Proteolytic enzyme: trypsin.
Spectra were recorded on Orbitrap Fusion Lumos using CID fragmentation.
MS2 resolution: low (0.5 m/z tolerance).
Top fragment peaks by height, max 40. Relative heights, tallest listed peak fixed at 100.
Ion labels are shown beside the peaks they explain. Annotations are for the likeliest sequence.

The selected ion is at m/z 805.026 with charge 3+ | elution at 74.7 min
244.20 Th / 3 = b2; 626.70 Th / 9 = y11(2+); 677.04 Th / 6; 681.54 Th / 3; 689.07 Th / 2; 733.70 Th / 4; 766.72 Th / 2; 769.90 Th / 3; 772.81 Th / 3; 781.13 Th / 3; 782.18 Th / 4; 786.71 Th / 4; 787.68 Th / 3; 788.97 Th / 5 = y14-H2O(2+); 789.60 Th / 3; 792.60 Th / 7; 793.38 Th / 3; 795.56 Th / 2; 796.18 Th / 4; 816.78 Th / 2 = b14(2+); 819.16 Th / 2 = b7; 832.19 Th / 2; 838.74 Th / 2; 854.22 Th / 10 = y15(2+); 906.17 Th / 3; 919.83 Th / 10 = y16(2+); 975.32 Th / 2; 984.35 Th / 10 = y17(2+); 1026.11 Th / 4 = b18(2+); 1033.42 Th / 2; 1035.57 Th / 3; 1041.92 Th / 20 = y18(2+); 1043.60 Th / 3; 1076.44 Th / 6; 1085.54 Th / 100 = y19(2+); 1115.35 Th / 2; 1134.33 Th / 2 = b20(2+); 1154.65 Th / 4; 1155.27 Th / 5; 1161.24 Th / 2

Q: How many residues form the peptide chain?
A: 21 residues long.

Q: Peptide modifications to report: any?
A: None to report.

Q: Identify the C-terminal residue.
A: Lysine (K)

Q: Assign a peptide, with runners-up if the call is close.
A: NESDEMIQLTHGNYSSLMESK, near certain